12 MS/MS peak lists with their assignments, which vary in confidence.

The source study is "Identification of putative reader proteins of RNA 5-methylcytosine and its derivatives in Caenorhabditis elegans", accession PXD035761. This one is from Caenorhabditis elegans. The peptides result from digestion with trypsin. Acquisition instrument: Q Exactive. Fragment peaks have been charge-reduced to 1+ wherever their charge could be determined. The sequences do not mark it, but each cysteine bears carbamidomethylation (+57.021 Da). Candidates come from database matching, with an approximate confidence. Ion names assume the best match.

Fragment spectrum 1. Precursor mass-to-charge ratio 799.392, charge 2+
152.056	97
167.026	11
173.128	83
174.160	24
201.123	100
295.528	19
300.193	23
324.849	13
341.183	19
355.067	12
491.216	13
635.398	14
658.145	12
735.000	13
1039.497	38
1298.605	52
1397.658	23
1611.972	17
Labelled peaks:
| m/z | ion |
|---|---|
| 1039.50 | y9 |
| 1298.61 | y11 +CV |
| 1397.66 | y12 +V |
| 201.12 | b2 +TV |
| 300.19 | b3 +V |
| 173.13 | a2 |
| 341.18 | PDK internal |
Candidates, best first:
1) TVVCVELSTSPDKY (low, 60%)

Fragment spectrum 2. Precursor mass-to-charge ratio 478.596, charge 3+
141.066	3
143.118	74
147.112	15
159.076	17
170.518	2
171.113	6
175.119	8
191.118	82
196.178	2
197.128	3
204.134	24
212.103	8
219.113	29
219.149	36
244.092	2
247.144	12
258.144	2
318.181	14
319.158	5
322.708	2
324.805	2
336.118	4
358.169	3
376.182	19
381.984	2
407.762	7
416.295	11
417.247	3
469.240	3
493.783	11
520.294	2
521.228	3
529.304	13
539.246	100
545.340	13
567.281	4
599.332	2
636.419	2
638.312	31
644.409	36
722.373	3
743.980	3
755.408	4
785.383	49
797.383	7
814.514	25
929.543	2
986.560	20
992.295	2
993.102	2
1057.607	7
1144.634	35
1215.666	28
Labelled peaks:
| m/z | ion |
|---|---|
| 147.11 | y1 +K |
| 416.30 | y3 +LR |
| 545.34 | y4 +E |
| 644.41 | y5 +V |
| 322.71 | y5²⁺ |
| 814.51 | y7 +GL |
| 407.76 | y7²⁺ |
| 929.54 | y8 +D |
| 986.56 | y9 +G |
| 493.78 | y9²⁺ |
| 1057.61 | y10 +A |
| 529.30 | y10²⁺ |
| 1144.63 | y11 +S |
| 1215.67 | y12 +A |
| 219.11 | b2 +AF |
| 520.29 | y10-H2O²⁺ |
| 599.33 | y12-H2O²⁺ |
| 191.12 | a2 |
| 141.07 | AS-H2O internal |
| 143.12 | GL-CO internal |
| 159.08 | AS internal |
| 171.11 | GL internal |
| 244.09 | AGD internal |
Candidates, best first:
1) AFASAGDGLVELRK (very high, 99%)
Mods: none | Elemental formula: C63H104N18O20

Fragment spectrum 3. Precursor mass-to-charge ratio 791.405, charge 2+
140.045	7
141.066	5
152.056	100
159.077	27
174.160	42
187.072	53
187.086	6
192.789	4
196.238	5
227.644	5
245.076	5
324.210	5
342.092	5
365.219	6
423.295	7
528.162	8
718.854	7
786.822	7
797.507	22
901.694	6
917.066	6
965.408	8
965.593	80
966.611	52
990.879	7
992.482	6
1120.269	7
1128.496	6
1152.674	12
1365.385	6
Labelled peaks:
| m/z | ion |
|---|---|
| 797.51 | y7 |
| 965.59 | y9 +PA |
| 187.07 | b2 +GE |
| 528.16 | b5-H2O |
| 159.08 | a2 |
| 365.22 | PAPV internal |
| 423.30 | PVLL internal |
Candidates, best first:
1) GEEDDAPAPVLLLDK (low, 60%)

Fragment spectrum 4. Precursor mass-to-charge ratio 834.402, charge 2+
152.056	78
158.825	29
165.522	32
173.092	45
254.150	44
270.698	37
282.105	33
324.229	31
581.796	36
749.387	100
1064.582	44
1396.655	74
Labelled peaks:
| m/z | ion |
|---|---|
| 749.39 | y6 |
| 1064.58 | y9 +TTI |
| 1396.66 | y12 +GCD |
| 173.09 | b2 +AT |
| 581.80 | y10-NH3²⁺ |
| 254.15 | b3-H2O |
Candidates, best first:
1) ATVGCDTTITLECVK (high, 90%)
Mods: only the fixed ones | Elemental formula: C68H118N18O26S2

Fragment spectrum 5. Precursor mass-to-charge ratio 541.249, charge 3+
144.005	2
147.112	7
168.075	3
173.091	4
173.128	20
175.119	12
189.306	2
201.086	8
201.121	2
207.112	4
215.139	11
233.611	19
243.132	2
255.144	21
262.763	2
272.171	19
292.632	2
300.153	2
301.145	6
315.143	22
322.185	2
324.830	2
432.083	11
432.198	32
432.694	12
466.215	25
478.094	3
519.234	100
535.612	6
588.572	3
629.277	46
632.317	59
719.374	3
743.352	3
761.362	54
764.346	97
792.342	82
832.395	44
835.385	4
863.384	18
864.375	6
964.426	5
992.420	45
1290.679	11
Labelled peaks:
| m/z | ion |
|---|---|
| 175.12 | y1 +R |
| 863.38 | y7 |
| 201.12 | b2 +SL |
| 432.20 | b4 +AC |
| 173.13 | a2 |
Candidates, best first:
1) SLACNGRPNCPYGR (low, 60%)
2) AIREM[Oxidation]EDTVECPR (very low, 15%)
The fragments do not clearly separate these candidates.

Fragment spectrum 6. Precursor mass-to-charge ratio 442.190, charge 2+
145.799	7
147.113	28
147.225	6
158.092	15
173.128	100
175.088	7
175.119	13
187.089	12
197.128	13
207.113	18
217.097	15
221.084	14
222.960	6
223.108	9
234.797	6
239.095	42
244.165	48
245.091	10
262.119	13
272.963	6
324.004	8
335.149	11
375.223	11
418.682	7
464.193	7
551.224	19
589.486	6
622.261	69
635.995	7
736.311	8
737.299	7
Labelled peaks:
| m/z | ion |
|---|---|
| 175.12 | y1 +R |
| 335.15 | y2 +C |
| 464.19 | y3 +E |
| 551.22 | y4 +S |
| 622.26 | y5 +A |
| 736.31 | y6 +N |
| 262.12 | b2 +FN |
| 158.09 | y1-NH3 |
| 245.09 | b2-NH3 |
Candidates, best first:
1) FNASECR (very high, 99%)
Mods: only the fixed ones | Elemental formula: C35H54N12O13S

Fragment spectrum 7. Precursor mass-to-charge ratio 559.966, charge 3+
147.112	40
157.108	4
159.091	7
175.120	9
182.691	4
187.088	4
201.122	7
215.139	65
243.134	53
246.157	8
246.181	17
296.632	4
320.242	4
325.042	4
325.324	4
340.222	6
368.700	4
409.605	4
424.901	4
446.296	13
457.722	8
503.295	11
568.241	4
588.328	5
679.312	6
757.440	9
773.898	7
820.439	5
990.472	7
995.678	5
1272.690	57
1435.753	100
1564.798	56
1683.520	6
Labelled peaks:
| m/z | ion |
|---|---|
| 147.11 | y1 +K |
| 246.18 | y2 +V |
| 446.30 | y4 +SL |
| 757.44 | y7 +PVD |
| 588.33 | y10²⁺ +FRD |
| 1272.69 | y11 +P |
| 424.90 | y11³⁺ |
| 1435.75 | y12 +Y |
| 1564.80 | y13 +E |
| 243.13 | b2 +IE |
| 773.90 | y13-H2O²⁺ |
| 215.14 | a2 |
| 201.12 | SL internal |
Candidates, best first:
1) IEYPFRDPVDSLVK (very high, 99%)
Mods: none | Elemental formula: C78H120N18O23

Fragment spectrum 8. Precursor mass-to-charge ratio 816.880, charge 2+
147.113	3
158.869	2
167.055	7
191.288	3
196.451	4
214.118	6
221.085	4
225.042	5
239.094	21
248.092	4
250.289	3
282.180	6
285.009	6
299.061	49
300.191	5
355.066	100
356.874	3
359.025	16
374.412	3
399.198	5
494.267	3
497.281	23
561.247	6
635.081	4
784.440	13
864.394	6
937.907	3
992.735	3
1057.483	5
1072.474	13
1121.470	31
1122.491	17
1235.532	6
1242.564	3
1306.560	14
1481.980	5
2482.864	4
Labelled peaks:
| m/z | ion |
|---|---|
| 147.11 | y1 +K |
| 864.39 | y7 |
| 1121.47 | y9 +PC |
| 561.25 | y9²⁺ |
| 1306.56 | y12 +GGA |
| 214.12 | b3 +GGV |
| 1057.48 | y9-CH4SO |
| 1242.56 | y12-CH4SO |
| 494.27 | b7-H2O |
Candidates, best first:
1) GGVIGGAPCPM[Oxidation]ALCEK (high, 90%)
Mods: oxidation on M11 | Elemental formula: C67H113N19O22S3

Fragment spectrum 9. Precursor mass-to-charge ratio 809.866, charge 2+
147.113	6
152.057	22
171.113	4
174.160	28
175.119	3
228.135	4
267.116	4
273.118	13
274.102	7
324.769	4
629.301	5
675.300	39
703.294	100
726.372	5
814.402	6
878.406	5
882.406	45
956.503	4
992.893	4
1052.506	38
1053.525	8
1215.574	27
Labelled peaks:
| m/z | ion |
|---|---|
| 147.11 | y1 +K |
| 882.41 | y7 |
| 1052.51 | y9 +GI |
| 1215.57 | y10 +Y |
| 273.12 | b3 +ASN |
| 228.14 | GIG internal |
Candidates, best first:
1) ASNMYGIGCEEFLK (high, 90%)
Mods: only the fixed ones | Elemental formula: C70H107N17O23S2

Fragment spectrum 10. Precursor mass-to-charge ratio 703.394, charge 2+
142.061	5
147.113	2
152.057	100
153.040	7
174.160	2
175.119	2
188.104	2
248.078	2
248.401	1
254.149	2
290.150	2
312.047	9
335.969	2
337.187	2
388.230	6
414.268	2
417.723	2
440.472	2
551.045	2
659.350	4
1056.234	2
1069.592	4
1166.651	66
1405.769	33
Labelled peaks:
| m/z | ion |
|---|---|
| 175.12 | y1 +R |
| 388.23 | y4 +VGG |
| 659.35 | y7 +VGD |
| 1069.59 | y11 |
| 1166.65 | y12 +P |
| 337.19 | b3 +[Gln->pyro-Glu]-QKP |
Candidates, best first:
1) [Gln->pyro-Glu]-QKPPLTVVGDVGGR (high, 90%)
Mods: cyclisation to pyroglutamate on the N-terminus | Elemental formula: C62H104N18O19

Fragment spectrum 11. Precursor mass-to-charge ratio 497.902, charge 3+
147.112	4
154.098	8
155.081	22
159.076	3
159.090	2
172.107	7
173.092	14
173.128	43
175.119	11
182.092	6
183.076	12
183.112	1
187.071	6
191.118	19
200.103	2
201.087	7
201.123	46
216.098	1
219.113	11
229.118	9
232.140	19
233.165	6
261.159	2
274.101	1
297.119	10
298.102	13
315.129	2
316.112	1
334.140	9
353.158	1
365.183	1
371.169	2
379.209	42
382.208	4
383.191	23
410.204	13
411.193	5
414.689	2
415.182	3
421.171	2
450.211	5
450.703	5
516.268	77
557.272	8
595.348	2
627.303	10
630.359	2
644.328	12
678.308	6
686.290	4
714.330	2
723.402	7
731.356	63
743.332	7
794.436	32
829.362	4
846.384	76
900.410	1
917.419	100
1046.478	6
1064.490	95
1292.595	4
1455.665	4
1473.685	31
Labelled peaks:
| m/z | ion |
|---|---|
| 175.12 | y1 +R |
| 232.14 | y2 +G |
| 379.21 | y3 +F |
| 516.27 | y4 +H |
| 644.33 | y5 +Q |
| 731.36 | y6 +S |
| 846.38 | y7 +D |
| 917.42 | y8 +A |
| 1064.49 | y9 +F |
| 1292.60 | y11 +DI |
| 200.10 | b2 +QA |
| 315.13 | b3 +D |
| 627.30 | y5-NH3 |
| 714.33 | y6-NH3 |
| 829.36 | y7-NH3 |
| 414.69 | y7-H2O²⁺ |
| 415.18 | y7-NH3²⁺ |
| 450.21 | y8-H2O²⁺ |
| 450.70 | y8-NH3²⁺ |
| 1046.48 | y9-H2O |
| 182.09 | b2-H2O |
| 183.08 | b2-NH3 |
| 297.12 | b3-H2O |
| 298.10 | b3-NH3 |
| 410.20 | b4-H2O |
| 557.27 | b5-H2O |
| 743.33 | b7-H2O |
| 172.11 | a2 |
| 159.08 | AD-CO internal |
| 187.07 | AD internal |
| 191.12 | FA-CO internal |
| 201.12 | DI-CO internal |
| 216.10 | SQ internal |
| 219.11 | FA internal |
| 229.12 | DI internal |
| 233.17 | IF-CO internal |
| 261.16 | IF internal |
| 274.10 | ADS internal |
| 334.14 | FAD internal |
| 353.16 | SQH internal |
| 421.17 | FADS internal |
Candidates, best first:
1) QADIFADSQHFGR (very high, 99%)
Mods: none | Elemental formula: C65H94N20O21

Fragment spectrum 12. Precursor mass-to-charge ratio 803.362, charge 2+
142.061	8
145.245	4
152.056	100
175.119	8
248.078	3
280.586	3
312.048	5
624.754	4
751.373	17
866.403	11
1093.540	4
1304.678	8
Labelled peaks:
| m/z | ion |
|---|---|
| 175.12 | y1 +R |
| 751.37 | y6 |
| 866.40 | y7 +D |
| 1093.54 | y9 +NL |
Candidates, best first:
1) YGYENLDYANVER (high, 90%)
Mods: none | Elemental formula: C71H100N18O25